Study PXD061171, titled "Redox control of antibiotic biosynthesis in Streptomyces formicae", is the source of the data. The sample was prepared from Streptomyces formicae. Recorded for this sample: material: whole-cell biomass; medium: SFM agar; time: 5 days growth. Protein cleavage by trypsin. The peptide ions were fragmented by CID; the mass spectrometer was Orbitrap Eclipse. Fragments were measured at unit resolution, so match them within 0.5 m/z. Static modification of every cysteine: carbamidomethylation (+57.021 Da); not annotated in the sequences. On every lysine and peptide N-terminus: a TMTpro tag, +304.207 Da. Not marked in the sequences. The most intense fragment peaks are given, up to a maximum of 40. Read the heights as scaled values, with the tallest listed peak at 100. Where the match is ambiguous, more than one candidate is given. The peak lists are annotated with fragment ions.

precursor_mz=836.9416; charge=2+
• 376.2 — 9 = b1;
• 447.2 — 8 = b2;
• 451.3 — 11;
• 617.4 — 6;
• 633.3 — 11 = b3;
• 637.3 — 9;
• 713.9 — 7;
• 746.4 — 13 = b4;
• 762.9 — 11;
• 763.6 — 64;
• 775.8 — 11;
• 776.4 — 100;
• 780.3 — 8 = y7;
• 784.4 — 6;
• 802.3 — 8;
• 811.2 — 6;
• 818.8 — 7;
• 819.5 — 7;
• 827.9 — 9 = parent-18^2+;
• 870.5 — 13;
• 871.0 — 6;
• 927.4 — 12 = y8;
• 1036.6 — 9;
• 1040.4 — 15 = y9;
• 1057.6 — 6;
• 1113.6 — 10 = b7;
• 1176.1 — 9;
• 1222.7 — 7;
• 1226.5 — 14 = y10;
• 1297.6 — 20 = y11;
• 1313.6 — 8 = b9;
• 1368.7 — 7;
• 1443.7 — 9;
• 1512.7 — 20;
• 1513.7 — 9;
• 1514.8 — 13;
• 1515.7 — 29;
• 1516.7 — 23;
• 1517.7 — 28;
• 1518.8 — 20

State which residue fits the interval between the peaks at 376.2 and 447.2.
The gap comes to 71.0. The residue that fits is alanine (A), residue mass 71.0.

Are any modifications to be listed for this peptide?
Negative.

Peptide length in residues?
Its length is 12 residues.

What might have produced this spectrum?
AAWLFGYAENAR
Match confidence: firm